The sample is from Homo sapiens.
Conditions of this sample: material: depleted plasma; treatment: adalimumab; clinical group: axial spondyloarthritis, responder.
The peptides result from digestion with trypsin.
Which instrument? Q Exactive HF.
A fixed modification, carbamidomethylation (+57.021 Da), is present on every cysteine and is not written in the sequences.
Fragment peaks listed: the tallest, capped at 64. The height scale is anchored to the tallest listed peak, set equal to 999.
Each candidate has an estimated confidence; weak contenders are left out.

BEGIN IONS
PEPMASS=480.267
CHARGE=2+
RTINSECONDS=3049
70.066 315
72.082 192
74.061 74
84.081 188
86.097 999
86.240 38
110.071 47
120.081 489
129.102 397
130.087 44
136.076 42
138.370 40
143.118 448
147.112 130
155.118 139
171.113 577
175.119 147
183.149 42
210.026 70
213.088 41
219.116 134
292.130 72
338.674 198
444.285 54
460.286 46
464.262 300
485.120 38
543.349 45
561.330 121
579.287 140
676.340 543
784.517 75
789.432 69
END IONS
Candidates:
- AVLPDAAFR (prob. 0.99)
Mods: none | Formula: C44H70N12O12 | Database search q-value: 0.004 | Protein: Insulin-like growth factor-binding protein complex acid labile subunit (IGFALS, P35858) | Precursor neutral mass: 958.519 Da | Specificity: one end was not made by the enzyme | Residues whose order the peaks leave open: A1-V2, A6-F8
Marked peaks: 86.097 [imm(L/I)]; 171.113 [b2]; 676.340 [y6]; 120.081 [imm(F)]; 143.118 [a2]; 70.066 [imm(P)]; 464.262 [y4]; 338.674 [y6++]; 72.082 [imm(V)]; 175.119 [y1]; 579.287 [y5]; 789.432 [y7]; 213.088 [PD internal]